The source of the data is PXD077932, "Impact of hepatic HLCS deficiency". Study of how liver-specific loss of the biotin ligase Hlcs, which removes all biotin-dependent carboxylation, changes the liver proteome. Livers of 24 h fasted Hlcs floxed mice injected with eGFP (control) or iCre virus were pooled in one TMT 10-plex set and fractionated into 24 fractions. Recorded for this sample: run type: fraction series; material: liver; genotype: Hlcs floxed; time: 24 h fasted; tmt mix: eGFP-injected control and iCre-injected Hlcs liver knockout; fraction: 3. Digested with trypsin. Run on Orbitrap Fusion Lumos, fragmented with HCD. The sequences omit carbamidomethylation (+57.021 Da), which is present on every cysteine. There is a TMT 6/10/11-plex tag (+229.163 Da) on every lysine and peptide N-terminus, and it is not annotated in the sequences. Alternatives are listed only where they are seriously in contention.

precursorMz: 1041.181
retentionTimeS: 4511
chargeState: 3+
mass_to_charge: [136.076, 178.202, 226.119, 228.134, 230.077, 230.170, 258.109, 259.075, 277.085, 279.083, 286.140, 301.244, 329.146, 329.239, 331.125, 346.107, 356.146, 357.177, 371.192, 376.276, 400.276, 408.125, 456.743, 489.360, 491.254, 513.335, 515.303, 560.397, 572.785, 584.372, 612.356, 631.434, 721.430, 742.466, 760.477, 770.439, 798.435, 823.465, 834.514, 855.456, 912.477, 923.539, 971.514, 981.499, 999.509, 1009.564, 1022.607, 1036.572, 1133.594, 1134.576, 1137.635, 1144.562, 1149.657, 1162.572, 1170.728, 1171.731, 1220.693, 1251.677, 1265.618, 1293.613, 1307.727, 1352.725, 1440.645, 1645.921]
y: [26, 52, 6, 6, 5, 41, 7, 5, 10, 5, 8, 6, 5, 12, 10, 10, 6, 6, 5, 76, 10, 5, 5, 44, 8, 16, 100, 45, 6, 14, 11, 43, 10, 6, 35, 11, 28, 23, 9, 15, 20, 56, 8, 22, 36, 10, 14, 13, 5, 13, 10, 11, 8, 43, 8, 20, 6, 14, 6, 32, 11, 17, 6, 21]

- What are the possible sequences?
  VADPWGGSYMM(+15.99)ESLTNDVYEAALK
P(correct): 0.98
Other candidates: none in contention

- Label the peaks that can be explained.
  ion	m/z
y1	376.28
y2	489.36
y3	560.40
y4	631.43
y5	760.48
y6	923.54
y7	1022.61
y8	1137.64
y9	1251.68
y10	1352.73
b1	329.24
b2	400.28
b3	515.30
b4	612.36
b5	798.44
b6	855.46
b7	912.48
b8	999.51
b9	1162.57
b10	1293.61
b11	1440.65
y5-H2O	742.47
b8-H2O	981.50
b9-H2O	1144.56
a1	301.24
a5	770.44
a8	971.51
a9	1134.58
a10	1265.62
int(ND)	230.08
int(M(+15.99)E-H2O)	259.08
int(M(+15.99)E)	277.09
int(MM(+15.99))	279.08
int(NDV)	329.15
int(TND)	331.13
int(MM(+15.99)E)	408.13
immonium Y	136.08
cleaved tag	230.17

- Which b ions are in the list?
  b1, b2, b3, b4, b5, b6, b7, b8, b9, b10 and b11.

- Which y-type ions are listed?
  y1, y2, y3, y4, y5, y6, y7, y8, y9 and y10.

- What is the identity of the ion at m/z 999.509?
  Ion: b8. m/z: 999.509. Corresponds to the first 8 residues (VADPWGGS), charge 1+.

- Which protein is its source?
  Methylmalonyl-CoA mutase, mitochondrial (Mmut, P16332), residues 419 to 442.